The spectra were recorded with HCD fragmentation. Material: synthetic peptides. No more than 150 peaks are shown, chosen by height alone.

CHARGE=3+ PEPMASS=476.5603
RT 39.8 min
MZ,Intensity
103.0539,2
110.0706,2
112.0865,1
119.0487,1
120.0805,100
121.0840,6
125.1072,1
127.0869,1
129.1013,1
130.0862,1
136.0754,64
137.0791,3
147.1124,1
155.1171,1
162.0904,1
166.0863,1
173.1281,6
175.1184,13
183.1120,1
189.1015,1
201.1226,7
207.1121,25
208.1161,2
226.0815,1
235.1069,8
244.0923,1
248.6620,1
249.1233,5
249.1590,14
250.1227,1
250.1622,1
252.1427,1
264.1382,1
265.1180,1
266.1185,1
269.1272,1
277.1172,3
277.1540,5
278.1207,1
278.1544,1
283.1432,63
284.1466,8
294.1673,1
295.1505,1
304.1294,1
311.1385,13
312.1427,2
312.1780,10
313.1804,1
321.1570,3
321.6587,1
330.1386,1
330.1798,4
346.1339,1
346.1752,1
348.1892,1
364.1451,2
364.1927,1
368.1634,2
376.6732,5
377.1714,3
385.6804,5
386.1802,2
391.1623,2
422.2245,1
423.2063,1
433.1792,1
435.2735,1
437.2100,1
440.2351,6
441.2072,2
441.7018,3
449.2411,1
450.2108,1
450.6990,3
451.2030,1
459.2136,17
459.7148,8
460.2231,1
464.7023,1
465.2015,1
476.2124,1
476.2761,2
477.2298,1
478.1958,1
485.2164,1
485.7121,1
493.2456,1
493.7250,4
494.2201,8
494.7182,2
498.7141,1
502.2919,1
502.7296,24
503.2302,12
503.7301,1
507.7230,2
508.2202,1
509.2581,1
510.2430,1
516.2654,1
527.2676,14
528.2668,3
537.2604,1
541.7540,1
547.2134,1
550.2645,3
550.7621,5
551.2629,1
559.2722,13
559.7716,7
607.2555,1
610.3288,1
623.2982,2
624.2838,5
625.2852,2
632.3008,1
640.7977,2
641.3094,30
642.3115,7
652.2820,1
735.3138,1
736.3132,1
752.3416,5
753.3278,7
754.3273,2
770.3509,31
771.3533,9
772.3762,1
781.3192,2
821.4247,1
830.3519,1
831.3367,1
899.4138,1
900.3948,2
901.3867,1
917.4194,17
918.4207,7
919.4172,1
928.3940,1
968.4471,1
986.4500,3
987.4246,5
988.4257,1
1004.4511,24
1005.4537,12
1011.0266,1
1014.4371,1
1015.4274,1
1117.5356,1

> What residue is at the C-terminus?
Residue: arginine (R).

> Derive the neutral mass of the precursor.
M = (m/z − 1.00728) × 3 = 1426.659 Da.

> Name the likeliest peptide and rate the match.
FYLSFENSQHR
ID confidence: 99%

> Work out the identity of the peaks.
  175.1184 y_1 +R
  312.1780 y_2 +H
  440.2351 y_3 +Q
  527.2676 y_4 +S
  264.1382 y_4++
  641.3094 y_5 +N
  321.1570 y_5++
  770.3509 y_6 +E
  385.6804 y_6++
  917.4194 y_7 +F
  459.2136 y_7++
  1004.4511 y_8 +S
  502.7296 y_8++
  1117.5356 y_9 +L
  559.2722 y_9++
  640.7977 y_10++ +Y
  311.1385 b_2 +FY
  294.1673 y_2-H2O
  295.1505 y_2-NH3
  422.2245 y_3-H2O
  423.2063 y_3-NH3
  509.2581 y_4-H2O
  510.2430 y_4-NH3
  623.2982 y_5-H2O
  624.2838 y_5-NH3
  752.3416 y_6-H2O
  753.3278 y_6-NH3
  376.6732 y_6-H2O++
  899.4138 y_7-H2O
  900.3948 y_7-NH3
  450.2108 y_7-H2O++
  450.6990 y_7-NH3++
  986.4500 y_8-H2O
  987.4246 y_8-NH3
  493.7250 y_8-H2O++
  494.2201 y_8-NH3++
  550.2645 y_9-H2O++
  550.7621 y_9-NH3++
  493.2456 b_4-H2O
  283.1432 a_2
  173.1281 internal LS-CO
  183.1120 internal LS-H2O
  201.1226 internal LS
  207.1121 internal SF-CO
  226.0815 internal EN-H2O
  235.1069 internal SF
  244.0923 internal EN
  249.1233 internal FE-CO
  249.1590 internal YL-CO
  277.1172 internal FE
  277.1540 internal YL
  330.1386 internal NSQ
  330.1798 internal LSF-H2O
  348.1892 internal LSF
  391.1623 internal FEN
  477.2298 internal LSFE
  110.0706 immonium H
  112.0865 immonium R-NH3
  120.0805 immonium F
  136.0754 immonium Y
  121.0840 immonium F M+1
  137.0791 immonium Y M+1
  208.1161 internal SF-CO M+1
  250.1622 internal YL-CO M+1
  278.1207 internal FE M+1
  278.1544 internal YL M+1
  284.1466 a_2 M+1
  312.1427 b_2 M+1
  313.1804 y_2 M+1
  321.6587 y_5++ M+1
  377.1714 y_6-H2O++ M+1
  386.1802 y_6++ M+1
  451.2030 y_7-NH3++ M+1
  459.7148 y_7++ M+1
  494.7182 y_8-NH3++ M+1
  503.2302 y_8++ M+1
  503.7301 y_8++ M+2
  528.2668 y_4 M+1
  551.2629 y_9-NH3++ M+1
  559.7716 y_9++ M+1
  625.2852 y_5-NH3 M+1
  642.3115 y_5 M+1
  754.3273 y_6-NH3 M+1
  771.3533 y_6 M+1
  918.4207 y_7 M+1
  919.4172 y_7 M+2
  988.4257 y_8-NH3 M+1
  1005.4537 y_8 M+1

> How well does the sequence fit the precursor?
theoretical_mz=476.5616; error=-2.7 ppm.